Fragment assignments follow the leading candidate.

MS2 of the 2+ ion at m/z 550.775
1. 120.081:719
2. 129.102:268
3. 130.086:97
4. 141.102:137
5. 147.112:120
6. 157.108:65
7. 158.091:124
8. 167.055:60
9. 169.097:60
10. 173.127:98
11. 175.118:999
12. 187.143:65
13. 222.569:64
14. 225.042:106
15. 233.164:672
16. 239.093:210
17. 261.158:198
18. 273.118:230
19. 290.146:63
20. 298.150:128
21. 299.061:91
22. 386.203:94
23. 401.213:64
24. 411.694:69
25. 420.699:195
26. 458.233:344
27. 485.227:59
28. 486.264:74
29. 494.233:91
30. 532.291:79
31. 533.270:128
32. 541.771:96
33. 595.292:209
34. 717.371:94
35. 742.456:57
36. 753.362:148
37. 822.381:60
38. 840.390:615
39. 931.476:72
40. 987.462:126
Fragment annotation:
120.081  imm. F
157.108  y1-18
158.091  y1-17
175.118  y1
233.164  a2
261.158  b2
298.150  y5(2+)
401.213  y3
411.694  y8-18(2+)
420.699  y8(2+)
458.233  y4
485.227  y9-18(2+)
494.233  y9(2+)
541.771  prec-18(2+)
595.292  y5
753.362  y7
822.381  y8-18
840.390  y8
987.462  y9
Putative peptide: LFSGTHGPER, 99%
Modified residues: none
Chemical formula: C48H73N15O15
Calculated monoisotopic mass: 1099.5411 Da
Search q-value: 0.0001
Protein: Mediator of DNA damage checkpoint protein 1 (Mdc1, Q5PSV9)
Residues: 36-45
Observed mass: 1099.535 Da

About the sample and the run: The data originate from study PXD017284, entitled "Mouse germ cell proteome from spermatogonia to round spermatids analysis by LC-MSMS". The analysed material came from Mus musculus. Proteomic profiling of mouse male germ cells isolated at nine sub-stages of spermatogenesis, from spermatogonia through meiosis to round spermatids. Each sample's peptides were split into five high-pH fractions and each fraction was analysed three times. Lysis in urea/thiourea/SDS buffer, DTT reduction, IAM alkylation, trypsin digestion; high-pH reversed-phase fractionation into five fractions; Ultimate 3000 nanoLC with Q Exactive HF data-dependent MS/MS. Sample conditions: material: male germ cells; fraction: fraction 2. Proteolytic enzyme: trypsin. For these measurements the instrument was Q Exactive HF and fragmentation was done by HCD.